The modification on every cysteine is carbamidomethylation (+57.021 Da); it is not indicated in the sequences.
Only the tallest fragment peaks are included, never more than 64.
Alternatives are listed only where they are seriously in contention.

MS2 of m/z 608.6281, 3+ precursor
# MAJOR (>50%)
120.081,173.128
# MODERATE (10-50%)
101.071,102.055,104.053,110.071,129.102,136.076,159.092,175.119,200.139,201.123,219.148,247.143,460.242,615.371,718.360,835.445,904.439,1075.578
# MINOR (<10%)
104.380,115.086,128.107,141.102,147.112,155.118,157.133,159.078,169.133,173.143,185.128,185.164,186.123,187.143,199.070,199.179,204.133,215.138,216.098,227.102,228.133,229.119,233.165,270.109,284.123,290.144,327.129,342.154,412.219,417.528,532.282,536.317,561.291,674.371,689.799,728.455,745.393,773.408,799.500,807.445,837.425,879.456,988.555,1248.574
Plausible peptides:
- TVFVENTEWWNKDR 0.99
Molecular formula: C83H118N22O25
Precursor mass error: -0.8 ppm
Bond coverage: 7 of 13
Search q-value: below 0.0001
Taxon: Bordetella bronchiseptica
Measured neutral mass: 1822.862 Da
Fragment matches: immonium E = 102.055, immonium F = 120.081, immonium W = 159.092, a2+ = 173.128, y1+ = 175.119, b2+ = 201.123, y2+ = 290.144, y4+ = 532.282, y5+ = 718.360, y6+ = 904.439, y9+ = 1248.574

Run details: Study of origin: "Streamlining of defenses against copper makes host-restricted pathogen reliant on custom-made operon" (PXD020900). This sample is of Bordetella bronchiseptica origin. Recorded for this sample: material: cells; medium: Stainer-Scholte medium. The digestion used trypsin. The instrument used was Q Exactive.